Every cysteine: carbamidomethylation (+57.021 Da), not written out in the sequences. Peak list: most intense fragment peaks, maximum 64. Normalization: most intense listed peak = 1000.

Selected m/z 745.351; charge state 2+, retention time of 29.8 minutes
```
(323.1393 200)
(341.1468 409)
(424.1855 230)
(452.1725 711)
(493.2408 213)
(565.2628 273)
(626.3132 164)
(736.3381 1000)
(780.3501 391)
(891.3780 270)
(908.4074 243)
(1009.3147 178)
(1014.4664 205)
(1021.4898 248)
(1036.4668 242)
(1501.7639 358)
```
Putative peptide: QPDQLQTADGW(+31.99)AK - low, 40%
Fragment assignments: b3-H2O 323.1393; b3 341.1468; b4-NH3 452.1725; y4 493.2408; b5-NH3 565.2628; precursor-H2O++ 736.3381; y7 780.3501; y8-NH3 891.3780; y8 908.4074; y9 1021.4898; b10-H2O 1036.4668

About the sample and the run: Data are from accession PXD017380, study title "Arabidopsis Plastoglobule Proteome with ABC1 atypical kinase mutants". The sample originates from Arabidopsis thaliana. Conditions of this sample: strain: Col-0; time: 2.5 weeks growth; medium: soil, 16 hour photoperiod. Proteins were subjected to digestion with trypsin. Which instrument? Q Exactive.